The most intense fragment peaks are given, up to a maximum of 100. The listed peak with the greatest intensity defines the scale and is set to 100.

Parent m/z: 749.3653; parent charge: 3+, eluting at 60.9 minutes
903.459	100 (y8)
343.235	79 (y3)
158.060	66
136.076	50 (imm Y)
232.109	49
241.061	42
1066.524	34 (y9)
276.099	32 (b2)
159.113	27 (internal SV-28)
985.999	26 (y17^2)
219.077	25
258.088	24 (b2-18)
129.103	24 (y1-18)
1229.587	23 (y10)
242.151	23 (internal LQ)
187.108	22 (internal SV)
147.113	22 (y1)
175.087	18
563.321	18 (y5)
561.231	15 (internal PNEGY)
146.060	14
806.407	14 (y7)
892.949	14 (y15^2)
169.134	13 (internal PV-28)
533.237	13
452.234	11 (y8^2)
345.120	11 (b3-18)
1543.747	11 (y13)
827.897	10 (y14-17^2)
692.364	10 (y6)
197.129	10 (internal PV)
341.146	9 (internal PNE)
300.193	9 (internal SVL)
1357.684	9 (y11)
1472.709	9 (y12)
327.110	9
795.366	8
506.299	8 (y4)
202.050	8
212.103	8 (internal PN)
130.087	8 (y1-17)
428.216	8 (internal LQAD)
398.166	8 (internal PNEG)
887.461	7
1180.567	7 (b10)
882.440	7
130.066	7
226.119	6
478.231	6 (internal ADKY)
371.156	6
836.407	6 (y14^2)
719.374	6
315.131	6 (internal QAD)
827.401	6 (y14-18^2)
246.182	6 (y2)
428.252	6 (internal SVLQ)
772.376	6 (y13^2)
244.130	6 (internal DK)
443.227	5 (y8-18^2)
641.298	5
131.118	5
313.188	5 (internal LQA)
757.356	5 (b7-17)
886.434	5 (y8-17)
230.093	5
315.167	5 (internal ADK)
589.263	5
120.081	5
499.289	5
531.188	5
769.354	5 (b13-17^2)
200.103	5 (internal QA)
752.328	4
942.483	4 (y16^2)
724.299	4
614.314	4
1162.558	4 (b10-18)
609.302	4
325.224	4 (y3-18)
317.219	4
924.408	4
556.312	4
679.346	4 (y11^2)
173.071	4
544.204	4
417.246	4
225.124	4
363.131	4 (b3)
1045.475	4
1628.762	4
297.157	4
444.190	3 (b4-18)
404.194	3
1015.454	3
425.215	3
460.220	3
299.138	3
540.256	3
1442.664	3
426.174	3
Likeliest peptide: GW[Dioxidation]SVLQADKYYPNEGYPVK
Estimated confidence: 85%
Molecular formula: C104H148N24O32 | Theoretical neutral mass: 2245.0691 Da | Precursor error: +2.2 ppm | Measured neutral mass: 2245.074 Da | Stretches of unproven order: G1-W2

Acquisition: Enzymatic digestion was performed using trypsin. Fragment spectra were generated by HCD and measured on Orbitrap Fusion Lumos.